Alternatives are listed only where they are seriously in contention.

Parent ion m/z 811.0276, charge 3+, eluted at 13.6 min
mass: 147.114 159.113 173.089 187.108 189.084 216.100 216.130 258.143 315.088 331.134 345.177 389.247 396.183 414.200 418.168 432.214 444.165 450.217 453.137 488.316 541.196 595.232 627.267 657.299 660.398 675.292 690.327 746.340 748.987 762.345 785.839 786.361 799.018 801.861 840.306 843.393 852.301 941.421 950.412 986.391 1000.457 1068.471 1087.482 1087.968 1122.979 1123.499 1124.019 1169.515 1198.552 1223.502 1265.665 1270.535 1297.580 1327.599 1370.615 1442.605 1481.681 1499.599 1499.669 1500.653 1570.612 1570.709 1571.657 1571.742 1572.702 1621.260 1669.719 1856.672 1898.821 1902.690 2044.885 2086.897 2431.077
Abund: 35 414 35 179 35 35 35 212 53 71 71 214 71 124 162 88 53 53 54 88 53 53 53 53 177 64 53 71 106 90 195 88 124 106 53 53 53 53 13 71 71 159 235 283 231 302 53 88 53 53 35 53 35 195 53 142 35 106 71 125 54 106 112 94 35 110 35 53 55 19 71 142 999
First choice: SVASSTNDVAGDGTTC(gsh)ATVLTR 90%
Modified residues: glutathionylation on C16
Molecular formula: C94H159N29O42S2
Monoisotopic mass: 2430.0639 Da
Share of listed intensity explained: 56%
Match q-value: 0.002
Order not fixed by the main ion series: S1-V2, N7-D8, G13-T14, A17-T18, L20-R22
Ions assigned:
389.25,y3
488.32,y4
660.40,y6
1068.47,y7
1169.52,y8
1327.60,y10
1442.61,y11
1499.67,y12
1570.71,y13
785.84,y13 2+
1669.72,y14
1898.82,y16
1000.46,y17 2+
2086.90,y18
1087.48,y19 2+
1122.98,y20 2+
187.11,b2
258.14,b3
345.18,b4
432.21,b5
627.27,y9-NH3 2+
414.20,b5-H2O
843.39,b9-H2O
159.11,a2
2431.08,parent
189.08,int(ST)

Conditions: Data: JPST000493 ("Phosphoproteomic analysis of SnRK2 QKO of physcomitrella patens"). Experimental condition: organism: Physcomitrella patens. Protease for the digest: trypsin. Data acquired on TripleTOF 5600.